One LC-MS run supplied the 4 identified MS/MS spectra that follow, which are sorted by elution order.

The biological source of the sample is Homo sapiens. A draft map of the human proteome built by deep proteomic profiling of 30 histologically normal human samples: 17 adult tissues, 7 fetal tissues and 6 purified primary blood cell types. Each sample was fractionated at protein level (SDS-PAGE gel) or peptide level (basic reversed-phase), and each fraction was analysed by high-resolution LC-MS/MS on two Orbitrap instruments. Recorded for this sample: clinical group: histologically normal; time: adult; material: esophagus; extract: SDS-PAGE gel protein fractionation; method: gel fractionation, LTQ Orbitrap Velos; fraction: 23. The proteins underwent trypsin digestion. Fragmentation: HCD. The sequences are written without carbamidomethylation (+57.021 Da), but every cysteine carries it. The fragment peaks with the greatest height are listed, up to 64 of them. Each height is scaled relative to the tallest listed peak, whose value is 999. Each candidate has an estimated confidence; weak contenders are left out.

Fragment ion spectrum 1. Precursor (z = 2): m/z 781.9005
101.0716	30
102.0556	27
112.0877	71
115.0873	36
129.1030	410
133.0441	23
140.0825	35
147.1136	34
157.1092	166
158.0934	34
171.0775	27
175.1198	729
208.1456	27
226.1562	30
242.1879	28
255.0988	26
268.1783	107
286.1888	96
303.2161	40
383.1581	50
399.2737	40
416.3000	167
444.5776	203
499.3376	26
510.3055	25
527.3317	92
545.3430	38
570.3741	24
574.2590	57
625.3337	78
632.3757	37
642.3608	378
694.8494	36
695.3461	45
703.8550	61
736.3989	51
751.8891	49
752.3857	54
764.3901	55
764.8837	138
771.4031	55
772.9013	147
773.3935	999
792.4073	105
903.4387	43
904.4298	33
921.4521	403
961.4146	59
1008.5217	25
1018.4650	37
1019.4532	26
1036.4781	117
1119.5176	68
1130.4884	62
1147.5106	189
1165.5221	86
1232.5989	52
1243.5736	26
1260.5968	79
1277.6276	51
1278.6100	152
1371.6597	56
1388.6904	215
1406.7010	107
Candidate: RKLEDECSELKR (high)
Error: -1.1 ppm | Intensity explained: 79% | Order not fixed by the main ion series: none
Explained peaks: 102.0556 E immonium | 112.0877 R-NH3 immonium | 133.0441 C(cam) immonium | 157.1092 y1-H2O | 158.0934 y1-NH3 | 175.1198 y1 | 242.1879 int KL | 268.1783 b2-NH3 | 286.1888 y2-NH3 | 303.2161 y2 | 399.2737 y3-NH3 | 416.3000 y3 | 499.3376 a4 | 510.3055 b4-NH3 | 527.3317 b4 | 545.3430 y4 | 574.2590 b9^2+ | 625.3337 b5-NH3 | 632.3757 y5 | 642.3608 b5 | 694.8494 b11^2+ | 695.3461 y11-NH3^2+ | 703.8550 y11^2+ | 771.4031 b6 | 772.9013 precursor-H2O^2+ | 773.3935 precursor-NH3^2+ | 792.4073 y6 | 903.4387 y7-H2O | 904.4298 y7-NH3 | 921.4521 y7 | 1018.4650 b8 | 1019.4532 y8-NH3 | 1036.4781 y8 | 1119.5176 a9 | 1130.4884 b9-NH3 | 1147.5106 b9 | 1165.5221 y9 | 1232.5989 a10 | 1243.5736 b10-NH3 | 1260.5968 b10 | 1278.6100 y10 | 1371.6597 b11-NH3 | 1388.6904 b11 | 1406.7010 y11

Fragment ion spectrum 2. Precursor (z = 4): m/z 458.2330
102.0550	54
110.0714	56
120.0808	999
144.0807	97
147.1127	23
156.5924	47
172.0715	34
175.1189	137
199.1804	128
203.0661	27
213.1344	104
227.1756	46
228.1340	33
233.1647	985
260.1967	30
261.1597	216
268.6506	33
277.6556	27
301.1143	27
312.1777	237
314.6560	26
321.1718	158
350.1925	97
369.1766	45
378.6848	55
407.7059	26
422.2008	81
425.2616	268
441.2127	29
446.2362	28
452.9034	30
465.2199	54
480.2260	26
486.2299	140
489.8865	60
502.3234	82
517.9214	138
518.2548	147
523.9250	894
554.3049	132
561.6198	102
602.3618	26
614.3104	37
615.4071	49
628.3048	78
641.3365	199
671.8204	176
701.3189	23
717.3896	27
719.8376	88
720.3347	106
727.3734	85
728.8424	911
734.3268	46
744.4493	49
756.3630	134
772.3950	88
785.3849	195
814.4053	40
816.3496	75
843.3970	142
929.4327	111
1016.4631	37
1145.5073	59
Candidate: FIINDREVSDSEIHR (high)
Error: -2.1 ppm | Intensity explained: 80% | Order not fixed by the main ion series: R6-V8
Explained peaks: 102.0550 E immonium | 110.0714 H immonium | 120.0808 F immonium | 156.5924 y2^2+ | 175.1189 y1 | 199.1804 int II-CO | 203.0661 int SD | 213.1344 y3^2+ | 227.1756 int II | 228.1340 int IN | 233.1647 a2 | 261.1597 b2 | 268.6506 y4-H2O^2+ | 277.6556 y4^2+ | 312.1777 y2 | 321.1718 y5^2+ | 378.6848 y6^2+ | 422.2008 y7^2+ | 425.2616 y3 | 486.2299 y12^3+ | 523.9250 y13^3+ | 554.3049 y4 | 561.6198 y14^3+ | 614.3104 y10^2+ | 641.3365 y5 | 671.8204 y11^2+ | 719.8376 y12-H2O^2+ | 720.3347 y12-NH3^2+ | 728.8424 y12^2+ | 756.3630 y6 | 785.3849 y13^2+ | 843.3970 y7

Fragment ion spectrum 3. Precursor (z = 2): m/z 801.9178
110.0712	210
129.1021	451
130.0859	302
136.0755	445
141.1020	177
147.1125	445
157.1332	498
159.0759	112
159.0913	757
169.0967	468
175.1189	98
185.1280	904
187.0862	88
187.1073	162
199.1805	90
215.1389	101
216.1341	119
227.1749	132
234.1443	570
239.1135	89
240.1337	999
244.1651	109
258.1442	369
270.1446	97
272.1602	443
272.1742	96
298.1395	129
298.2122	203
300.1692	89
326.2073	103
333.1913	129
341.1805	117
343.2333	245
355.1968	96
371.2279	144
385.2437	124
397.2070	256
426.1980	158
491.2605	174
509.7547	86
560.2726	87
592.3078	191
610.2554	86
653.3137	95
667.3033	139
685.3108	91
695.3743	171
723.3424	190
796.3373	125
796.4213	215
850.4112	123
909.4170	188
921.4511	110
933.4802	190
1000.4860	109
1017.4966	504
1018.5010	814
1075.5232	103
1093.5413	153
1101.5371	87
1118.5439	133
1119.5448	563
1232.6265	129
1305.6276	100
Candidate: VSALLTPAEQ[Deamidated]TGTWK (fairly high); VSALLTPAEQTGTWK via the M+1 peak (very low)
Error: -5.6 ppm | Intensity explained: 38% | Order not fixed by the main ion series: V1-S2, T6-Q10, G12-T13
Explained peaks for the leading candidate: 129.1021 y1-H2O | 130.0859 y1-NH3 | 147.1125 y1 | 159.0913 W immonium | 169.0967 b2-H2O | 187.1073 b2 | 240.1337 b3-H2O | 258.1442 b3 | 270.1446 int TPA | 272.1602 int SAL | 298.1395 int PAE | 333.1913 y2 | 343.2333 a4 | 371.2279 b4 | 385.2437 int SALL | 491.2605 y4 | 560.2726 y10^2+ | 592.3078 y5
Probably mixed in: LALWGEHTGQLYSK, charge 2, m/z 801.92; its peaks: 185.1280 b2 | 234.1443 y2 | 298.2122 b3 | 397.2070 y3 | 695.3743 y6 | 796.4213 y7 | 933.4802 y8 | 1093.5413 b10 | 1119.5448 y10 | 1305.6276 y11

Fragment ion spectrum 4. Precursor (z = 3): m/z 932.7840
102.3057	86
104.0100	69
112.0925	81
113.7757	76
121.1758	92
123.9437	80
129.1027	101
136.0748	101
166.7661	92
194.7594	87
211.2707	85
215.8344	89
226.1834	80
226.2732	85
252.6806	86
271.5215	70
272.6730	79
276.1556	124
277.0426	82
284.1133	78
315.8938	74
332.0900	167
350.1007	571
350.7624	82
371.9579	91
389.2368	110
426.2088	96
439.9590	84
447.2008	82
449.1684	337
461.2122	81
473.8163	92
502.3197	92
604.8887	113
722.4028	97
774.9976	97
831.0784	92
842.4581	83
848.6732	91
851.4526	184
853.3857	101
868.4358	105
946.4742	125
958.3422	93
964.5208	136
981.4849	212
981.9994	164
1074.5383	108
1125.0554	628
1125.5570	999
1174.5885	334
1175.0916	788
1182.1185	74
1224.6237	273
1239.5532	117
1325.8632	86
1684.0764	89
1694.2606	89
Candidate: DSM[Oxidation]VVTWARPVDDGGTEIEGYILEK (fairly high)
Error: -0.8 ppm | Intensity explained: 57% | Order not fixed by the main ion series: D1-M3, A8-E17, G20-Y21, E24-K25
Explained peaks: 129.1027 y1-H2O | 136.0748 Y immonium | 276.1556 y2 | 332.0900 b3-H2O | 350.1007 b3 | 389.2368 y3 | 449.1684 b4 | 502.3197 y4 | 722.4028 y6 | 851.4526 y7 | 964.5208 y8 | 981.4849 y18^2+ | 1074.5383 y19^2+ | 1125.0554 y20^2+ | 1125.5570 y20^2+ 13C | 1174.5885 y21^2+ | 1175.0916 y21^2+ 13C